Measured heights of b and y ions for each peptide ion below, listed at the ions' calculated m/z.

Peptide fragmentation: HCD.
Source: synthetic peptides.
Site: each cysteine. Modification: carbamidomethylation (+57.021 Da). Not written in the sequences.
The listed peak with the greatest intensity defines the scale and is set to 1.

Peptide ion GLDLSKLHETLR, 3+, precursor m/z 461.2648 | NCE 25
171.113   0.120 [b(2)]
286.140   0.070 [b(3)]
328.180   0.020 [y(5)^2]
389.251   0.020 [y(3)]
432.751   0.020 [b(8)^2]
448.769   0.030 [y(7)^2]
492.285   0.210 [y(8)^2]
518.293   0.050 [y(4)]
548.827   0.210 [y(9)^2]
606.341   1.000 [y(10)^2]
655.352   0.050 [y(5)]
768.436   0.040 [y(6)]

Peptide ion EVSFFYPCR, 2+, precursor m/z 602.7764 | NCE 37
175.119   0.280 [y(1)]
229.118   0.180 [b(2)]
298.136   0.270 [y(4)^2]
316.150   0.050 [b(3)]
335.150   0.060 [y(2)]
432.202   1.000 [y(3)]
445.205   0.070 [y(6)^2]
595.266   0.810 [y(4)]
742.334   0.990 [y(5)]
889.403   0.280 [y(6)]
976.435   0.900 [y(7)]

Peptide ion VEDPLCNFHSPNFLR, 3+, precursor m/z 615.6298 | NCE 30
175.119   0.070 [y(1)]
229.118   0.240 [b(2)]
344.145   0.070 [b(3)]
509.267   0.010 [y(8)^2]
566.288   0.010 [y(9)^2]
646.304   0.090 [y(10)^2]
646.367   0.060 [y(5)]
702.846   0.070 [y(11)^2]
733.399   0.140 [y(6)]
751.372   0.490 [y(12)^2]
808.886   0.270 [y(13)^2]
870.458   0.090 [y(7)]
873.407   0.110 [y(14)^2]
1017.526   1.000 [y(8)]
1131.569   0.030 [y(9)]
1291.600   0.020 [y(10)]

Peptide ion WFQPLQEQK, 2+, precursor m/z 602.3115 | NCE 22
147.113   0.030 [y(1)]
275.171   0.030 [y(2)]
334.155   0.348 [b(2)]
404.214   0.045 [y(3)]
435.738   0.106 [y(7)^2]
462.214   0.348 [b(3)]
509.272   0.030 [y(8)^2]
532.273   0.030 [y(4)]
645.357   0.015 [y(5)]
742.409   1.000 [y(6)]
800.409   0.015 [b(6)]
870.468   0.348 [y(7)]
1017.536   0.091 [y(8)]
1057.510   0.015 [b(8)]

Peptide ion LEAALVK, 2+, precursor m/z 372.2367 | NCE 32
147.113   0.730 [y(1)]
243.134   0.420 [b(2)]
246.181   0.770 [y(2)]
314.171   0.100 [b(3)]
359.265   0.230 [y(3)]
385.208   0.390 [b(4)]
430.302   0.190 [y(4)]
501.340   1.000 [y(5)]
630.382   0.750 [y(6)]

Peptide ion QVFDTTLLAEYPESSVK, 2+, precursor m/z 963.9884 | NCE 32
147.113   0.070 [y(1)]
228.134   0.260 [b(2)]
246.181   0.030 [y(2)]
333.213   0.090 [y(3)]
375.203   0.080 [b(3)]
420.245   0.240 [y(4)]
490.230   0.020 [b(4)]
591.277   0.020 [b(5)]
646.341   1.000 [y(6)]
692.325   0.020 [b(6)]
805.409   0.020 [b(7)]
809.404   0.370 [y(7)]
938.447   0.210 [y(8)]
1009.484   0.570 [y(9)]
1122.568   0.430 [y(10)]
1235.652   0.150 [y(11)]
1336.699   0.120 [y(12)]
1437.747   0.070 [y(13)]
1552.774   0.030 [y(14)]
1699.843   0.100 [y(15)]

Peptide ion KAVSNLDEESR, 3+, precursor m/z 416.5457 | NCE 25
175.119   0.080 [y(1)]
200.139   0.040 [b(2)]
260.622   0.010 [y(4)^2]
262.151   0.310 [y(2)]
299.208   0.210 [b(3)]
307.187   0.020 [b(6)^2]
318.135   0.060 [y(5)^2]
364.701   0.020 [b(7)^2]
374.677   0.040 [y(6)^2]
386.240   0.100 [b(4)]
391.194   0.430 [y(3)]
500.283   0.700 [b(5)]
520.236   0.900 [y(4)]
613.367   0.230 [b(6)]
635.263   1.000 [y(5)]
728.394   0.150 [b(7)]
748.347   0.050 [y(6)]
857.436   0.030 [b(8)]

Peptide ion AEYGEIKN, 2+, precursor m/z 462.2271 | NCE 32
133.061   0.232 [y(1)]
201.087   1.000 [b(2)]
261.156   0.857 [y(2)]
362.187   0.107 [y(6)^2]
364.150   0.036 [b(3)]
374.240   0.393 [y(3)]
421.172   0.036 [b(4)]
503.282   0.089 [y(4)]
550.214   0.036 [b(5)]
560.304   0.696 [y(5)]
723.367   0.839 [y(6)]
852.410   0.089 [y(7)]

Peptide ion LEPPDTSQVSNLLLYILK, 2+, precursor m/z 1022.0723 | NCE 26
147.113   0.010 [y(1)]
243.134   0.020 [b(2)]
260.197   0.030 [y(2)]
373.281   0.010 [y(3)]
536.344   0.020 [y(4)]
649.428   0.010 [y(5)]
852.483   0.020 [y(15)^2]
901.009   1.000 [y(16)^2]
1076.671   0.020 [y(9)]
1175.740   0.010 [y(10)]
1703.958   0.020 [y(15)]

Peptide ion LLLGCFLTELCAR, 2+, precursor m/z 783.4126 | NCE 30
175.119   0.150 [y(1)]
227.175   0.810 [b(2)]
246.156   0.050 [y(2)]
340.259   0.060 [b(3)]
397.281   0.010 [b(4)]
406.187   0.160 [y(3)]
519.271   0.240 [y(4)]
557.312   0.030 [b(5)]
585.276   0.040 [y(9)^2]
648.313   0.280 [y(5)]
670.328   0.090 [y(11)^2]
704.380   0.050 [b(6)]
726.871   0.020 [y(12)^2]
749.361   0.780 [y(6)]
862.445   0.610 [y(7)]
1009.514   0.610 [y(8)]
1169.544   0.270 [y(9)]
1226.566   1.000 [y(10)]
1339.650   0.560 [y(11)]

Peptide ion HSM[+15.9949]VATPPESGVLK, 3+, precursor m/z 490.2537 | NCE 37
147.113   0.290 [y(1)]
186.570   0.030 [b(3)^2]
225.098   0.230 [b(2)]
260.197   0.250 [y(2)]
271.623   0.040 [b(5)^2]
322.147   0.030 [b(6)^2]
359.265   0.050 [y(3)]
365.211   0.100 [y(7)^2]
372.134   0.250 [b(3)]
413.737   0.200 [y(8)^2]
416.287   0.040 [y(4)]
471.202   0.500 [b(4)]
503.319   0.210 [y(5)]
542.239   0.190 [b(5)]
632.361   0.140 [y(6)]
643.287   0.080 [b(6)]
729.414   1.000 [y(7)]
826.467   0.130 [y(8)]